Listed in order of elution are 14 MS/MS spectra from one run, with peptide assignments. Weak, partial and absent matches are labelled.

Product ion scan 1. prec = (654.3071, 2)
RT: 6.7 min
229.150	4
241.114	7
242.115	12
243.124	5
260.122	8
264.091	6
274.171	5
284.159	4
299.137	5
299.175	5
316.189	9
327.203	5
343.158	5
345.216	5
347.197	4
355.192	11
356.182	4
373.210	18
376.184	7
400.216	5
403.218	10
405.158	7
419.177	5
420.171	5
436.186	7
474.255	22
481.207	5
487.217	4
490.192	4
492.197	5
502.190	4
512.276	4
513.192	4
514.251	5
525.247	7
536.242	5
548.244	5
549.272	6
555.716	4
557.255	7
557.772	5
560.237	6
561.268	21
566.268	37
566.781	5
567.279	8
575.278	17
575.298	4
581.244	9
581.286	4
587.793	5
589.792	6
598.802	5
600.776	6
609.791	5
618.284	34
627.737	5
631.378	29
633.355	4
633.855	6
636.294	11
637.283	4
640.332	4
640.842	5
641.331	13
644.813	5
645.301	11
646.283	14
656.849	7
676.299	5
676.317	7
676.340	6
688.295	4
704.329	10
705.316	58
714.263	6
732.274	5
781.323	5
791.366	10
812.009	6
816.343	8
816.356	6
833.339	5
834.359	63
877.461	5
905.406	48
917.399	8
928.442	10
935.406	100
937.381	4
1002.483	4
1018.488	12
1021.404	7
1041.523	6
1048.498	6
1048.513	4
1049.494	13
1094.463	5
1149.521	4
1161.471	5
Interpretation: no confident match

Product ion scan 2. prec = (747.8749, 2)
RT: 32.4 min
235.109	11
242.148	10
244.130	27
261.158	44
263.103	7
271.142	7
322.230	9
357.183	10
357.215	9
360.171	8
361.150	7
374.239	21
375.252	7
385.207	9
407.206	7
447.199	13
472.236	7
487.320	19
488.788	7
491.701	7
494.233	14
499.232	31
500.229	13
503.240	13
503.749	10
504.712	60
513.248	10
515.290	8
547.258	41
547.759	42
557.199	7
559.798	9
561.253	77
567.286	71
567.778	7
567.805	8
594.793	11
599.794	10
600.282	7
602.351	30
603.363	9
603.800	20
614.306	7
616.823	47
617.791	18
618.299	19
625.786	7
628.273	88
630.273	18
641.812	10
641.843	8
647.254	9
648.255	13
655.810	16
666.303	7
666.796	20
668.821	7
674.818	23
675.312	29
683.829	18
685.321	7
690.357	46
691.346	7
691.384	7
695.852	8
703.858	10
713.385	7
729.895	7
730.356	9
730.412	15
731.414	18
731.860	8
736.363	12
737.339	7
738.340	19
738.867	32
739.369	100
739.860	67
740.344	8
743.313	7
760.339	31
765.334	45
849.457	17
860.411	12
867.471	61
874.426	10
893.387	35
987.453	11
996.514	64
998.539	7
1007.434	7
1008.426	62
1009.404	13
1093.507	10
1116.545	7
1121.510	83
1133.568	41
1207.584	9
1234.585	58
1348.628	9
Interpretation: unidentified

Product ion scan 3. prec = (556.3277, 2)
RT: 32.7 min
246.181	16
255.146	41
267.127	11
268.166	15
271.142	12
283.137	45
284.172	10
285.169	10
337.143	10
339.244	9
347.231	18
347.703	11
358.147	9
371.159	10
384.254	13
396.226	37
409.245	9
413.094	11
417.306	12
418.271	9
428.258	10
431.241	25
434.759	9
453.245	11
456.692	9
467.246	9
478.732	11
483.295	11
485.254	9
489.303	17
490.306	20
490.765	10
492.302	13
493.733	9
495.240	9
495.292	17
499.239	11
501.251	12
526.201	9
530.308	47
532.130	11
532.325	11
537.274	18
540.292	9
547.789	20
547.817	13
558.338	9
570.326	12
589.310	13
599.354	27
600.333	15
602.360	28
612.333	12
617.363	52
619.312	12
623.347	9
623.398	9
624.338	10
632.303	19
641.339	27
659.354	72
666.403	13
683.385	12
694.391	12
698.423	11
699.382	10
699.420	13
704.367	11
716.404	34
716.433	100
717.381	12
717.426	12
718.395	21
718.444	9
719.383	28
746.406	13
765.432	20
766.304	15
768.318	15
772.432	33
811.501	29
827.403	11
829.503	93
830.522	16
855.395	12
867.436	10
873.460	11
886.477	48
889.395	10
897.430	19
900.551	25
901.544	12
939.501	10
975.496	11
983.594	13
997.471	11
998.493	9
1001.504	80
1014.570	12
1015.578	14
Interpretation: GAT(-h2o)ALVQAATVK (0.90)
Modified residues: dehydration on T3
Chemical formula: C49H86N14O15
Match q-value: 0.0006
Fragment assignments:
- 246.181: y2
- 255.146: a4
- 268.166: int. T(-h2o)AL
- 271.142: int. QAA
- 283.137: b4
- 347.231: y3
- 396.226: b5
- 418.271: y4
- 483.295: y10-H2O^2
- 489.303: y5
- 492.302: y10^2
- 495.292: b6
- 547.817: prec-NH3^2
- 599.354: y6-H2O
- 600.333: y6-NH3
- 617.363: y6
- 623.347: b7
- 694.391: b8
- 698.423: y7-H2O
- 716.433: y7
- 765.432: b9
- 811.501: y8-H2O
- 829.503: y8
- 900.551: y9
- 983.594: y10

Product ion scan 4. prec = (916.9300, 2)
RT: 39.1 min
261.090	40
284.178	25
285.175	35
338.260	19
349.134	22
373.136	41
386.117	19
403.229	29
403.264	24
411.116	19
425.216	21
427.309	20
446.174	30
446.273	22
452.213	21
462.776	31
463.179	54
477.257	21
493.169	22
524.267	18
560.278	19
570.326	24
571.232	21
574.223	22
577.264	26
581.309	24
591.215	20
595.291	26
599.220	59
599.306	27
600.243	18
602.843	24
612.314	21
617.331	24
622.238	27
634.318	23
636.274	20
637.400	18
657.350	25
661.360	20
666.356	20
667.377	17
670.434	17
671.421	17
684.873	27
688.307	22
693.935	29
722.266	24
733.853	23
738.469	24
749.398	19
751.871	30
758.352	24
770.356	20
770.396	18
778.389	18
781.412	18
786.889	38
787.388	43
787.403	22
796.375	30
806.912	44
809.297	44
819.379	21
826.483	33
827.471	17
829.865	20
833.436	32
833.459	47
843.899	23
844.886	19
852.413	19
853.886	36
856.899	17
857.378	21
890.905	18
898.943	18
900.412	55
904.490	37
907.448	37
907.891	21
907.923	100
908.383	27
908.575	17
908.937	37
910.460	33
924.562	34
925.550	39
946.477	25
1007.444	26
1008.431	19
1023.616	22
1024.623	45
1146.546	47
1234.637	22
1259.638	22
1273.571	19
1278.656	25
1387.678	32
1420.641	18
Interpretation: MEANQLAEKEEFEHK (0.99)
Modified residues: none
Chemical formula: C78H121N21O28S
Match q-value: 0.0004
Fragment assignments:
- 261.090: b2
- 446.174: b4
- 560.278: y4
- 574.223: b5
- 758.352: b7
- 786.889: y13^2
- 787.388: y13^2 13C
- 907.923: prec-H2O^2
- 946.477: y7
- 1146.546: y9
- 1259.638: y10
- 1273.571: b11
- 1387.678: y11
- 1420.641: b12

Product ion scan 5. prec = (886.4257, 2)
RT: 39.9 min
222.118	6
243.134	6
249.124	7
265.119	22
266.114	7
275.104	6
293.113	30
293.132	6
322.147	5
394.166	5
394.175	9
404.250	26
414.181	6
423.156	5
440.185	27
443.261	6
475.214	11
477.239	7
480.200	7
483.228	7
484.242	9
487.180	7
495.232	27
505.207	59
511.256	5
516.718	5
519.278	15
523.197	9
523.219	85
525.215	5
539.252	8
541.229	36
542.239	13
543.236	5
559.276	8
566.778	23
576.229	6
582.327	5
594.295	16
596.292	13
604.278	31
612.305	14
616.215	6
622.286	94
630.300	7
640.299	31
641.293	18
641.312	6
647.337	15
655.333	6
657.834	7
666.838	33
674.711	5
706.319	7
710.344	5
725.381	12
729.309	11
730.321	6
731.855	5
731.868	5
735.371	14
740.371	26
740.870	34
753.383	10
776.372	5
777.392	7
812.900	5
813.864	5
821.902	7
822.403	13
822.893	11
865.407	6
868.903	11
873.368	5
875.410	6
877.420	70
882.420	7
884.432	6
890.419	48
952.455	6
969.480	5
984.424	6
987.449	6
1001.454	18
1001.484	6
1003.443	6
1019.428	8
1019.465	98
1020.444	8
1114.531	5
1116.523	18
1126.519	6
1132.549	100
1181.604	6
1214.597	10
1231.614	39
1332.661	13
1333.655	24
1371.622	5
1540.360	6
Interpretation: no confident match

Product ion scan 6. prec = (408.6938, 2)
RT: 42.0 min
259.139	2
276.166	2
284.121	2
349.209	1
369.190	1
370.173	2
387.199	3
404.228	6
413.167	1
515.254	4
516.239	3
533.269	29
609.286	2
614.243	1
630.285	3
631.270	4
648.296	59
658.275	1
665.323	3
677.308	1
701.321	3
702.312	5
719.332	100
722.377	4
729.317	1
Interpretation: PADEQTR (0.99)
Modified residues: none
Chemical formula: C32H53N11O14
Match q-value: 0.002
Fragment assignments:
- 259.139: y2-NH3
- 276.166: y2
- 387.199: y3-NH3
- 404.228: y3
- 413.167: b4
- 515.254: y4-H2O
- 516.239: y4-NH3
- 533.269: y4
- 630.285: y5-H2O
- 631.270: y5-NH3
- 648.296: y5
- 701.321: y6-H2O
- 702.312: y6-NH3
- 719.332: y6

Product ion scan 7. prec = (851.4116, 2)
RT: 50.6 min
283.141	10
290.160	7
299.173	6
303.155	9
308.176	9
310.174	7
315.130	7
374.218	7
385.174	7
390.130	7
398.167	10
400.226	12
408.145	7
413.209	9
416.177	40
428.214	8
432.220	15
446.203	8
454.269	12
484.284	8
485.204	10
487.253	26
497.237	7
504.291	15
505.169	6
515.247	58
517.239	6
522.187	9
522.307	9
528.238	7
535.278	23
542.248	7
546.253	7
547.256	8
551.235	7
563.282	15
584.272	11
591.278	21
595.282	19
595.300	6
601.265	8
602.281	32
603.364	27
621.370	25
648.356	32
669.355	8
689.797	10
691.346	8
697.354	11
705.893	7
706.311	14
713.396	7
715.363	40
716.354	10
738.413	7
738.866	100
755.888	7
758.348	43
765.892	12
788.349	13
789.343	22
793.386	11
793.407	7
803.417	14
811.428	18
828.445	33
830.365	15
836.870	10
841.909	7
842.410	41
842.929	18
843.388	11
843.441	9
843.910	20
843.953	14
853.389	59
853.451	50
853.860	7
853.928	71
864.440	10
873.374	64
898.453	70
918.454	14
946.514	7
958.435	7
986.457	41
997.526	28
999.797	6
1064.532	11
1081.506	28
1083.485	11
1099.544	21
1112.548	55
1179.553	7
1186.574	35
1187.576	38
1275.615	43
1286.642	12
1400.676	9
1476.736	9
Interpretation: DGKDVSLIDYYQER via the M+1 peak (0.99)
Modified residues: none
Chemical formula: C74H113N19O27
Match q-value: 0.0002
Fragment assignments:
- 283.141: b3-H2O
- 398.167: b4-H2O
- 416.177: b4
- 432.220: y3
- 487.253: a5
- 497.237: b5-H2O
- 515.247: b5
- 584.272: b6-H2O
- 595.282: y4
- 602.281: b6
- 697.354: b7-H2O
- 715.363: b7
- 755.888: y12-H2O^2
- 758.348: y5
- 811.428: b8-NH3
- 828.445: b8
- 841.909: prec-H2O^2
- 842.410: prec-H2O^2 13C
- 873.374: y6
- 986.457: y7
- 1099.544: y8
- 1186.574: y9
- 1187.576: y9 13C
- 1400.676: y11

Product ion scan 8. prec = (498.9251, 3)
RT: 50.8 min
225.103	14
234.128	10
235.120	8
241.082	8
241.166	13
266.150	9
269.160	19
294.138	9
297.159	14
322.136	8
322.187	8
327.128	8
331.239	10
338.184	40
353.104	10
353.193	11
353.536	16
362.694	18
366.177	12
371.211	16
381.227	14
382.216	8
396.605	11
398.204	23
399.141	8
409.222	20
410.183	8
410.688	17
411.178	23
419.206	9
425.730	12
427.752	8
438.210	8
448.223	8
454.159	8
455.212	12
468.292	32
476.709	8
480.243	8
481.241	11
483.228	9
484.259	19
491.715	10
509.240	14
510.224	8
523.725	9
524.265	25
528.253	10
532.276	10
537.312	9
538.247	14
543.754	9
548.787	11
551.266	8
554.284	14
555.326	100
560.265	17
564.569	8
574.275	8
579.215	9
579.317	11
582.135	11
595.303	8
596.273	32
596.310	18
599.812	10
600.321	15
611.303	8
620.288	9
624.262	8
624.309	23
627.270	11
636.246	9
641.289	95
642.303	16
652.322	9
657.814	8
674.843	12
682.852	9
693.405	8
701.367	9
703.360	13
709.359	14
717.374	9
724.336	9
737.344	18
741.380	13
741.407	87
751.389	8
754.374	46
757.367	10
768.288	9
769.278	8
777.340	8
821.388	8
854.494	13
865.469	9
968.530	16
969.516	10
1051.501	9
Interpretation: NT(-h2o)VTENLWSHLAK (0.60); NTVT(-h2o)ENLWSHLAK (0.15); NTVTE(-h2o)NLWSHLAK (0.10)
Fragment assignments (top candidate):
- 269.160: a3
- 297.159: b3
- 322.187: int. HLA
- 331.239: y3
- 338.184: int. SHL
- 362.694: y6-NH3^2
- 371.211: y6^2
- 398.204: b4
- 409.222: int. SHLA
- 411.178: int. WSH
- 427.752: y7^2
- 468.292: y4
- 509.240: b5-H2O
- 510.224: b5-NH3
- 524.265: int. LWSH
- 537.312: y5-H2O
- 555.326: y5
- 599.812: y10^2
- 624.262: b6-NH3
- 641.289: b6
- 674.843: b12^2
- 737.344: b7-NH3
- 741.407: y6
- 754.374: b7
- 854.494: y7
- 968.530: y8

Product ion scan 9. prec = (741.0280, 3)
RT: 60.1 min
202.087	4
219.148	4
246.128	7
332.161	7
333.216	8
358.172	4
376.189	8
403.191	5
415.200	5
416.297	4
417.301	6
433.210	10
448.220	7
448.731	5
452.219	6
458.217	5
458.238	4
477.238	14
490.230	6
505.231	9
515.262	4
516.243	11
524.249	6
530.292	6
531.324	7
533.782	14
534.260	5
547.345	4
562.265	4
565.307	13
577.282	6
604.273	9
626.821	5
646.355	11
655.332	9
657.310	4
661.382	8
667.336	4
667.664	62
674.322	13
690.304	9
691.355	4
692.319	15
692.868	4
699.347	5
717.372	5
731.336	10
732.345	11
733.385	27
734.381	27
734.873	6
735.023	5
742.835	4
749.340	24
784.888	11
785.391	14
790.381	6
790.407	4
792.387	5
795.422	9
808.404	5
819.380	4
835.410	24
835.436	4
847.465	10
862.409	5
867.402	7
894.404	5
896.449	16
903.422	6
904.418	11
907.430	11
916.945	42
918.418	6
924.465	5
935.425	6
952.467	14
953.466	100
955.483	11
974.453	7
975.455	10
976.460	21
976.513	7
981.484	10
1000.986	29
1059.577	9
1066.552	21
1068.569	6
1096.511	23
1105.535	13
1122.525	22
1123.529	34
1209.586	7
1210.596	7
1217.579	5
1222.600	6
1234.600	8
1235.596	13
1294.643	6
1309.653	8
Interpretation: GYPAYTTSAGWLGYSDDKIR (0.99)
Modified residues: none
Chemical formula: C101H145N25O32
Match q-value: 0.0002
Fragment assignments:
- 332.161: int. YPA
- 416.297: y3
- 433.210: int. PAYT
- 448.731: y7^2
- 477.238: y8^2
- 531.324: y4
- 533.782: y9^2
- 534.260: int. PAYTT
- 626.821: y10^2
- 646.355: y5
- 655.332: y11^2
- 667.664: y18^3
- 733.385: y6
- 735.023: prec-H2O^3
- 784.888: y14^2
- 785.391: y14^2 13C
- 835.410: y15^2
- 894.404: b9-H2O
- 896.449: y7
- 916.945: y16^2
- 952.467: y17^2
- 953.466: y8
- 1000.986: y18^2
- 1066.552: y9
- 1235.596: y10-NH3
- 1309.653: y11

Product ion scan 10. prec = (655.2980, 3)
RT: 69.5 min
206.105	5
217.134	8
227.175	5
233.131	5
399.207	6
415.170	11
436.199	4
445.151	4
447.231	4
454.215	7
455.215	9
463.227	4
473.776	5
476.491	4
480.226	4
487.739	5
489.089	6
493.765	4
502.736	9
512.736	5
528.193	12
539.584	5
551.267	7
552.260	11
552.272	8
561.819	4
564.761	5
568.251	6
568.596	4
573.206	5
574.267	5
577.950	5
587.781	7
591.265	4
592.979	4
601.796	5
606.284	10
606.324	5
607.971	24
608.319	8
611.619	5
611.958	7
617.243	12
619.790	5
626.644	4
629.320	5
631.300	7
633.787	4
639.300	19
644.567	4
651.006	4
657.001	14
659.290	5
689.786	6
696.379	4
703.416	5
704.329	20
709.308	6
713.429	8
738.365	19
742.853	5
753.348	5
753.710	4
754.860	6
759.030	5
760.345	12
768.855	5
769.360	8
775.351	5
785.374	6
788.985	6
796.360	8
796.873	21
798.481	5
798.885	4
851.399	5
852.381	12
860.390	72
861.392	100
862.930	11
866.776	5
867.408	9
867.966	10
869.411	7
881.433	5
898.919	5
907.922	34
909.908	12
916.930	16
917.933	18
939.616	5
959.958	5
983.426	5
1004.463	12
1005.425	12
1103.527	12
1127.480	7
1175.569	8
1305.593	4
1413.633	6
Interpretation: MLEAMT(-h2o)MAVHEGNIFC(cam)K (0.75); MLE(-h2o)AMTMAVHEGNIFC(cam)K (0.10)
Fragment assignments (top candidate):
- 217.134: a2
- 436.199: y3-H2O
- 454.215: y3
- 502.736: y8^2
- 552.272: y9^2
- 587.781: y10^2
- 611.619: y16^3
- 611.958: y16^3 13C
- 631.300: a6
- 659.290: b6
- 738.365: y6
- 760.345: y13^2
- 860.390: y15^2
- 867.408: y7
- 907.922: y16-H2O^2
- 916.930: y16^2
- 1004.463: y8
- 1103.527: y9
- 1305.593: y11

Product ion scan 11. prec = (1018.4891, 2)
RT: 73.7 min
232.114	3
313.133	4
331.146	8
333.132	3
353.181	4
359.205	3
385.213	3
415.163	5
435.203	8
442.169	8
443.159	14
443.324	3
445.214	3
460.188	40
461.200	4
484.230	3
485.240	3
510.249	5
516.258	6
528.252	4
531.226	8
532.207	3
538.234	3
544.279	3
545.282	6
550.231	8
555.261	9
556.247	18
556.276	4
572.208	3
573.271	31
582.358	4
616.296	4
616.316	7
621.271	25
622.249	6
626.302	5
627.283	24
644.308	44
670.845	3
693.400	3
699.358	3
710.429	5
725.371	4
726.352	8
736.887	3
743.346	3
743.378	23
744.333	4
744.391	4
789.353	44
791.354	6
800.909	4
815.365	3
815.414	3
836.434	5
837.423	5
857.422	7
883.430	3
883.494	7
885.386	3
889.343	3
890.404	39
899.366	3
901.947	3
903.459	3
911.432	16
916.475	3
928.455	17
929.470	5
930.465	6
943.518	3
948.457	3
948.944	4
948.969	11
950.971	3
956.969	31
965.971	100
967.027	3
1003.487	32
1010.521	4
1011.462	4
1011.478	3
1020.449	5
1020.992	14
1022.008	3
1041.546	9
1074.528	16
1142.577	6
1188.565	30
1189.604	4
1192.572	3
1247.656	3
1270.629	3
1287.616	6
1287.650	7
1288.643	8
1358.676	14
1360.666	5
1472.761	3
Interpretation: QMAEIAVNAIMN(deam)VVDMER via the M+1 peak (0.85)
Modified residues: deamidation on N12
Chemical formula: C84H143N23O29S3
Fragment assignments:
- 232.114: a2
- 313.133: b3-H2O
- 331.146: b3
- 435.203: y3
- 443.159: b4-NH3
- 445.214: int. MAEI
- 460.188: b4
- 550.231: y4
- 555.261: b5-H2O
- 556.247: b5-NH3
- 573.271: b5
- 616.316: a6
- 626.302: b6-H2O
- 627.283: b6-NH3
- 644.308: b6
- 725.371: b7-H2O
- 726.352: b7-NH3
- 743.378: b7
- 857.422: b8
- 911.432: b9-NH3
- 928.455: b9
- 1041.546: b10
- 1287.616: b12

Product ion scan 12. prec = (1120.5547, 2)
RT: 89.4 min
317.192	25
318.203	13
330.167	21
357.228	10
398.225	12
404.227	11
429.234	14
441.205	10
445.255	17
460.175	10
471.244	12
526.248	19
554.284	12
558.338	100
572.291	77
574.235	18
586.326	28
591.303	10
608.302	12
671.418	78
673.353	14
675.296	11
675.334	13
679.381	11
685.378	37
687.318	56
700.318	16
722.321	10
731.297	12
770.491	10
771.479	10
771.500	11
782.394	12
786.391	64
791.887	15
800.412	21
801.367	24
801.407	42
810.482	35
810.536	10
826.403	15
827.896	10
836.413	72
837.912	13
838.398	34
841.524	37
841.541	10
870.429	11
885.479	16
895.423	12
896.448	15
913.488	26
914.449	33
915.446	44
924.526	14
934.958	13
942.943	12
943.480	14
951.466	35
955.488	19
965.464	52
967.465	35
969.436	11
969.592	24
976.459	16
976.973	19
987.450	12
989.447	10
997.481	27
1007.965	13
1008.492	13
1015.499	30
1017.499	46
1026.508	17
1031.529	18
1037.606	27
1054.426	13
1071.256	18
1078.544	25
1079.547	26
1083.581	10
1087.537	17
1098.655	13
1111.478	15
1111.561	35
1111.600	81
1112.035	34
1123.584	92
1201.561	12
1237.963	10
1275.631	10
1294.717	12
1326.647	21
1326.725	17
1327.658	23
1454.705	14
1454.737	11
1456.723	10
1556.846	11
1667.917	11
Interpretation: not identified

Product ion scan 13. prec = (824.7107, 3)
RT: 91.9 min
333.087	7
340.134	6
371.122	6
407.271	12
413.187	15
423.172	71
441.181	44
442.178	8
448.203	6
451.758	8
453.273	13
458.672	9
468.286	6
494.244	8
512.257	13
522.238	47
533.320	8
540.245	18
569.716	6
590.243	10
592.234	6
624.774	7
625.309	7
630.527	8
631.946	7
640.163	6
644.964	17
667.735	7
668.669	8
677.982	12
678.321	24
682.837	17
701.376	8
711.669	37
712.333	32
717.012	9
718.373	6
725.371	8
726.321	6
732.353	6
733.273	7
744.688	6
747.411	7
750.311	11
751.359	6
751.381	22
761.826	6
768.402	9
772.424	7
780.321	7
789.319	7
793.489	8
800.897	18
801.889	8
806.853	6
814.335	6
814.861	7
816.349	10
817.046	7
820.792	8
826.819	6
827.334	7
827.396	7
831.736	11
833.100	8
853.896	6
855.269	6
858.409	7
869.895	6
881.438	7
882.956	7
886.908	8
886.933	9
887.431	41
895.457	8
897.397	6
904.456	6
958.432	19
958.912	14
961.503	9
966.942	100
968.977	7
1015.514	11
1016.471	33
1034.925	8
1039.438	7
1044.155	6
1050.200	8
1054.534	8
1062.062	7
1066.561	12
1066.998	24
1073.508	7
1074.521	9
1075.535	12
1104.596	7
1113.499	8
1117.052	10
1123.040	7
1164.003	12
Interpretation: C(pyrocam)PVTVC(cam)GDVHGQFHDLMELFK (0.70)
Fragment assignments:
- 333.087: int. C(cam)GD
- 340.134: b3
- 407.271: y3
- 413.187: a4
- 423.172: b4-H2O
- 441.181: b4
- 512.257: a5
- 522.238: b5-H2O
- 540.245: b5
- 682.837: y11^2
- 711.669: y18^3
- 744.688: y19^3
- 751.359: y12^2
- 780.321: b14-H2O^2
- 789.319: b14^2
- 800.897: y13^2
- 858.409: y14^2
- 886.933: y15^2
- 895.457: y7
- 958.432: y16-NH3^2
- 966.942: y16^2
- 1016.471: y17^2
- 1066.998: y18^2

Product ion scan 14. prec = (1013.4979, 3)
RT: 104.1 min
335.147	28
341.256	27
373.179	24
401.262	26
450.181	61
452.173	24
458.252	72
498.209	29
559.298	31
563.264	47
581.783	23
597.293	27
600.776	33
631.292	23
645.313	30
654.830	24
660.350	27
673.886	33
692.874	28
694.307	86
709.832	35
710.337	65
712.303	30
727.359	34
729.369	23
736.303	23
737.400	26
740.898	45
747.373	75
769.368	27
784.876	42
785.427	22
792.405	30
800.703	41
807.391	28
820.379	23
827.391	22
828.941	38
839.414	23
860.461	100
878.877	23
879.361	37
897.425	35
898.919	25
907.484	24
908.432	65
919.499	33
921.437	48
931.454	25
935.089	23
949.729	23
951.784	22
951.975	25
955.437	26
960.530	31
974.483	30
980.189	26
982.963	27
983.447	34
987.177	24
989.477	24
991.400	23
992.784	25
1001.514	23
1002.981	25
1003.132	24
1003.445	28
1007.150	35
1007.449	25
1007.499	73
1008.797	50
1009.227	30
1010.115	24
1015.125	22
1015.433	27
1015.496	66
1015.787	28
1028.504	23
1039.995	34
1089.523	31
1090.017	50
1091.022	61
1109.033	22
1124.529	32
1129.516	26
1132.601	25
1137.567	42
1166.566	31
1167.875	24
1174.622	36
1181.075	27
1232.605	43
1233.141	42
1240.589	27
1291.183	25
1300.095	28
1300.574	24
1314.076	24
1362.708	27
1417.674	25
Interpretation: KLVVGGEAC(cam)MWGEFIDATNVISTTWPR via the M+1 peak (0.50)
Fragment assignments:
- 341.256: b3
- 458.252: y3
- 559.298: y4
- 660.350: y5
- 729.369: y6-H2O
- 737.400: y13^2
- 747.373: y6
- 839.414: b15^2
- 860.461: y7
- 982.963: b18^2
- 1007.150: prec-H2O^3
- 1007.499: prec-NH3^3
- 1028.504: b10-NH3
- 1039.995: b19^2
- 1089.523: b20^2
- 1090.017: b20^2 13C
- 1137.567: b21-NH3^2
- 1174.622: y10
- 1181.075: b22-NH3^2
- 1417.674: b13

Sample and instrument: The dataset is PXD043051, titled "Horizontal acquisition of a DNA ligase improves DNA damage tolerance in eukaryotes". Sample species: Adineta vaga. Experimental condition: material: whole animal soluble protein extract. The digest was prepared with trypsin. Instrument used: timsTOF Pro.